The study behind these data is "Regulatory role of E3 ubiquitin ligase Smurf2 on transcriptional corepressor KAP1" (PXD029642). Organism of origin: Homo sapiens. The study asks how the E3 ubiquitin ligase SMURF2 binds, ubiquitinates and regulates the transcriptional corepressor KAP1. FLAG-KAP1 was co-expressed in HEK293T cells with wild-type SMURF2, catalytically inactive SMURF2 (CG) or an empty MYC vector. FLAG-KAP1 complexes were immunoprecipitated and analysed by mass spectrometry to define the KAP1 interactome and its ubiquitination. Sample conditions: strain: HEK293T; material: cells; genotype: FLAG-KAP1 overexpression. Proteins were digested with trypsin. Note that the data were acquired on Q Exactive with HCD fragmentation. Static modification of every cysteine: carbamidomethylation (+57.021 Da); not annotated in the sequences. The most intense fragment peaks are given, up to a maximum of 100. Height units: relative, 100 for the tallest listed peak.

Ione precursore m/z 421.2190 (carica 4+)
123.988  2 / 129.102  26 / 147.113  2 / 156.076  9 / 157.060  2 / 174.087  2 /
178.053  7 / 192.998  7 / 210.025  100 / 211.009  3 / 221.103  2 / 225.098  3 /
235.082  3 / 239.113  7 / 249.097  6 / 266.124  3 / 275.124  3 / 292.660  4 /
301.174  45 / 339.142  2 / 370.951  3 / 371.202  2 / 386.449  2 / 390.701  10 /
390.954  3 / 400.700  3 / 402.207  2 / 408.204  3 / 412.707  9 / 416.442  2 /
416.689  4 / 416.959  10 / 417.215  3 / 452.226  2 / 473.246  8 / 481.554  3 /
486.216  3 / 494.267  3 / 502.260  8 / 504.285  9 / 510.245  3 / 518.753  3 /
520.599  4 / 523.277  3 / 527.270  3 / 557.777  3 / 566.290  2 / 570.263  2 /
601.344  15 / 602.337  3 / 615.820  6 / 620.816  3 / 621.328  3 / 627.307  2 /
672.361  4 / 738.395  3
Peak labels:
147.113	y1 +K
504.285	y4 +NSR
601.344	y5 +P
301.174	y5 2+
738.395	y6 +H
502.260	y8 2+ +HQ
566.290	y9 2+ +Q
615.820	y10 2+ +V
672.361	y11 2+ +L
494.267	y12 3+ +H
370.951	y12 4+
523.277	y13 3+ +S
339.142	b3 +NSH
452.226	b4 +L
129.102	y1-H2O
292.660	y5-NH3 2+
557.777	y9-NH3 2+
174.087	a2
416.959	parent-NH3 4+
371.202	y12 4+ iso1
Proposed peptide: NSHLVQHQHPNSRK 90%
Modifications: none | Cleavages seen: 10 of 13 | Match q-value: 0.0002 | Precursor neutral mass: 1680.847 Da | Order not shown by the fragments: H7-Q8, N11-R13